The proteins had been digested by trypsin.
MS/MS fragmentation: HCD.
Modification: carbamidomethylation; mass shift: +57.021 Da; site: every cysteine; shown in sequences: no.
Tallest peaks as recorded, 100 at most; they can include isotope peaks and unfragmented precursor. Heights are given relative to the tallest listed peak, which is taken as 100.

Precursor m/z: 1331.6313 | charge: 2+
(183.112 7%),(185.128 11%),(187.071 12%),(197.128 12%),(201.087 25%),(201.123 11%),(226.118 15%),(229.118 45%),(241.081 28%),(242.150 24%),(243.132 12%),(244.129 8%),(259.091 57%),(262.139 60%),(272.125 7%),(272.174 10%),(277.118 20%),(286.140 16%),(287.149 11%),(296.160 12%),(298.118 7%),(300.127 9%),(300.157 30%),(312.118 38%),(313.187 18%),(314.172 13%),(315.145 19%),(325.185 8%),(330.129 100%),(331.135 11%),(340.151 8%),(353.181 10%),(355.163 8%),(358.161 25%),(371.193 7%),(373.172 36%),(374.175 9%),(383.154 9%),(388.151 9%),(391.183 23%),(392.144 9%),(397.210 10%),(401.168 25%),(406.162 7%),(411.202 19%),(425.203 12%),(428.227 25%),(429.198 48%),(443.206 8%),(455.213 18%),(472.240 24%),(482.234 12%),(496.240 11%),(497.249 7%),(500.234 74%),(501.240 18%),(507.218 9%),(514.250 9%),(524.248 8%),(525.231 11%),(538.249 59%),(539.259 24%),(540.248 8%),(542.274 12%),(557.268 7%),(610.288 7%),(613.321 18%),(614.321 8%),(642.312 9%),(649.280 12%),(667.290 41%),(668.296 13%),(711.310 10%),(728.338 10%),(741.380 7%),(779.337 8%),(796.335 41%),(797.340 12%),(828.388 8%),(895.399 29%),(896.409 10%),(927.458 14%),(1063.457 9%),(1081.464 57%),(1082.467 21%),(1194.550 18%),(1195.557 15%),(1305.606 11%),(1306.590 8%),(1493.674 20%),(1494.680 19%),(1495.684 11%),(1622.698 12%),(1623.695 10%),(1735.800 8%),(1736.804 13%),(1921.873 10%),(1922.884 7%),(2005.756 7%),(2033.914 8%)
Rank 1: AVEEAIQWLEGNQLGEVEEFEDK
Conf.: 98%
Modified residues: none; Formula: C117H176N28O43; Calculated monoisotopic mass: 2661.2446 Da; Bond coverage: 16 of 22; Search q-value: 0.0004; Precursor neutral mass: 2661.248 Da; Residues whose order the peaks leave open: A1-E3, G11-Q13, G15-E16, D22-K23
Peak annotations: 244.13 y2-H2O, 262.14 y2, 286.14 internal GEV, 296.16 internal EAI-H2O, 300.16 b3, 312.12 internal EEA-H2O, 313.19 internal AIQ, 314.17 internal EAI, 330.13 internal EEA, 331.14 internal EEA+i, 340.15 internal VEE-H2O, 358.16 internal VEE, 373.17 y3-H2O, 374.18 y3-H2O+i, 388.15 internal EEF-H2O, 391.18 y3, 392.14 internal FED, 406.16 internal EEF, 428.23 internal IQW, 429.20 b4, 472.24 a5, 500.23 b5, 501.24 b5+i, 538.25 y4, 557.27 internal QWLE, 613.32 b6, 614.32 b6+i, 649.28 y5-H2O, 667.29 y5, 668.30 y5+i, 741.38 b7, 796.34 y6, 797.34 y6+i, 895.40 y7, 896.41 y7+i, 927.46 b8, 1063.46 y9-H2O, 1081.46 y9, 1082.47 y9+i, 1194.55 y10, 1195.56 y10+i, 1493.67 y13, 1494.68 y13+i, 1495.68 y13+2i, 1622.70 y14, 1623.70 y14+i, 1735.80 y15, 1736.80 y15+i, 1921.87 y16, 1922.88 y16+i